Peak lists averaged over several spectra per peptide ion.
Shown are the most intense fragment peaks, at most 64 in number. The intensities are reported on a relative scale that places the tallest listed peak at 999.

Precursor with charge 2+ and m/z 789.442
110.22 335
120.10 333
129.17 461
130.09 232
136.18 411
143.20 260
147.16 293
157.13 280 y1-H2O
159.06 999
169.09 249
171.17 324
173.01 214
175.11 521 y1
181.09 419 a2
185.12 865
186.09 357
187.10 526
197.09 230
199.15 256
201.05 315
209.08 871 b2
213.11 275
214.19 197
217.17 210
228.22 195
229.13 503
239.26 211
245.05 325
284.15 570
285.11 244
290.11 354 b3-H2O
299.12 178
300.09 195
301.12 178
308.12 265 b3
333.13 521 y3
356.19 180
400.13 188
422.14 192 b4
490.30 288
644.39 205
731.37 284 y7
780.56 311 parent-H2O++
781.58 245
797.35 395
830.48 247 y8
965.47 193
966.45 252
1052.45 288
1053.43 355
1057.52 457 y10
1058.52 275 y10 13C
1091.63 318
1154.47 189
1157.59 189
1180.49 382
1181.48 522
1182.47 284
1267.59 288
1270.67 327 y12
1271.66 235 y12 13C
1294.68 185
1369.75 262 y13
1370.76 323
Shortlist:
1. HAVNVNLVAVIDGTR - 99%
Mods: none | Formula: C68H116N22O21 | Explained intensity: 28% | Backbone bonds with an ion: 8 of 14 | Stretches of unproven order: H1-A2, N6-L7, A9-D12, G13-T14

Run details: The sample originates from Zea mays. Fragmentation | HCD. The fragment scans are low resolution (about ±0.5 m/z).